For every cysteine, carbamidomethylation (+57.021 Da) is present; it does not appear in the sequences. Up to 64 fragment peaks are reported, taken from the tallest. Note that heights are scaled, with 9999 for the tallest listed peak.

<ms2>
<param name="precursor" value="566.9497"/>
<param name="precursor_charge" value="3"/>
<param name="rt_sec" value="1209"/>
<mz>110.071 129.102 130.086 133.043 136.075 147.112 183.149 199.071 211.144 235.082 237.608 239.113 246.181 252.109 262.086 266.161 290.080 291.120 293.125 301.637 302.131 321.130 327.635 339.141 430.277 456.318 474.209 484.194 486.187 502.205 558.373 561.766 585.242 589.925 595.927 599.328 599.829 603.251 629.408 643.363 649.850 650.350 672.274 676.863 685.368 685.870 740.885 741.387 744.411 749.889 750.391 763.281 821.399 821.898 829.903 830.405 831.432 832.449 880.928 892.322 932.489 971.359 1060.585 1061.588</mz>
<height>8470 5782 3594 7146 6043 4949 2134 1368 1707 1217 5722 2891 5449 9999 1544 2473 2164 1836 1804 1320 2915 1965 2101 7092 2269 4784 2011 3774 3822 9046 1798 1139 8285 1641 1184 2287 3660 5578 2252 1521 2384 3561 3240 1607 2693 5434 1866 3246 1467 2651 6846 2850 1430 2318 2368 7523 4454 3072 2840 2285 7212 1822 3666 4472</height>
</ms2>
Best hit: SAHRDCEDVAKAALR
Conf.: strong
Other candidates: none
Modified residues: only the fixed ones | Theoretical neutral mass: 1697.8268 Da | Intensity explained: 12% | Bond coverage: 4 of 14 | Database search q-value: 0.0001 | Protein: Armadillo repeat-containing protein 6 (ARMC6, Q6NXE6) | Position in protein: 466-480 | Species: Homo sapiens | Observed mass: 1697.827 Da
Peak annotations: {"y4": 430.277, "y5 +K": 558.373, "y6 +A": 629.408, "b8": 971.359, "b8^2+": 486.187, "immonium H": 110.071, "immonium C(cam)": 133.043}

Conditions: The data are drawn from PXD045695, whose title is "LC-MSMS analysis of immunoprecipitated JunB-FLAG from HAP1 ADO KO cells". This one is from Homo sapiens. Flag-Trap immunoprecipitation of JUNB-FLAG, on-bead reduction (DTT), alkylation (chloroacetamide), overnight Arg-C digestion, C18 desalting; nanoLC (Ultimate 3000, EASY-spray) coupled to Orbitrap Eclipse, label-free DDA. Recorded for this sample: strain: HAP1; material: cells; genotype: ADO knockout, transfected with JUNB-FLAG plasmid; health: chronic myelogenous leukemia derived cell line; treatment: non-targeting control siRNA; dose: 25 nM siRNA; medium: IMDM; extract: JUNB-FLAG immunoprecipitation (Flag-Trap), Arg-C digest. Fragmentation by HCD; spectra measured on Orbitrap Eclipse.